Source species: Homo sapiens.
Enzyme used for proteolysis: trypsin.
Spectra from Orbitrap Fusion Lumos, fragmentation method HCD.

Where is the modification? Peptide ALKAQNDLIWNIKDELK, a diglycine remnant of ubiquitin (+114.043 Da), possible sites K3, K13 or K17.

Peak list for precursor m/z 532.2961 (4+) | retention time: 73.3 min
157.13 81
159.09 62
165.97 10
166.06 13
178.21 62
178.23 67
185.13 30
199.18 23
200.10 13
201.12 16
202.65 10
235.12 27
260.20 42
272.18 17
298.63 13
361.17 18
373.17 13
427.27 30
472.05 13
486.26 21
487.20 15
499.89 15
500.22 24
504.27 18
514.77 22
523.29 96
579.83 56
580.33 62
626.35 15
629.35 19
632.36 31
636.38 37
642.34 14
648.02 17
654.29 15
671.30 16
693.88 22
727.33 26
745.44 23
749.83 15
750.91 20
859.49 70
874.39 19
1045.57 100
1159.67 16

A fit to y8^2 at 523.29, y9^2 at 579.83 and y8 at 1045.57 is obtained with K3 and not with K13. Evidence: y8^2 at 523.29, y9^2 at 579.83 and y8 at 1045.57. Fits K3. Does not fit K17. The modified residue is K3: ALK[GG]AQNDLIWNIKDELK.

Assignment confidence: 0.99
Peak labels:
- y8, 1045.57
- y8^2, 523.29
- a2, 157.13
- y7, 859.49
- y9^2+i, 580.33
- imm W, 159.09
- y9^2, 579.83
- y2, 260.20
- y10^2, 636.38
- y5, 632.36
- b3, 427.27
- b2, 185.13
- y6, 745.44
- y11^2, 693.88
- y8-17^2, 514.77
- y4-18, 486.26
- y12^2, 750.91
- y4, 504.27
- y15^3, 648.02
- b5, 626.35
- KDE internal, 373.17
- AQ internal, 200.10